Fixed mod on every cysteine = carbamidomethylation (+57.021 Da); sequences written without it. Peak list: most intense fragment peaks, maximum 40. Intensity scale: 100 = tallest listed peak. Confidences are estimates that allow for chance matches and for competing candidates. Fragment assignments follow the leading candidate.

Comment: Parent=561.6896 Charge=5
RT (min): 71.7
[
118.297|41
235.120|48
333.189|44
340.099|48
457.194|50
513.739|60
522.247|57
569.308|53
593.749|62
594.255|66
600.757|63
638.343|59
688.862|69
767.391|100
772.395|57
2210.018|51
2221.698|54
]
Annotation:
| m/z | ion |
|---|---|
| 594.255 | b9²⁺ 13C |
| 593.749 | b9²⁺ |
| 513.739 | b8²⁺ |
| 772.395 | y8-H2O |
| 569.308 | y11²⁺ |
| 457.194 | b7²⁺ |
| 333.189 | y3 |
Call: KTCEEHQLCVVAVLPHILDTGATGR - toss-up

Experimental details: Sample species: Rattus norvegicus. Proteins were cut into peptides with trypsin. The peptide ions were fragmented by HCD; the mass spectrometer was Orbitrap Exploris 480.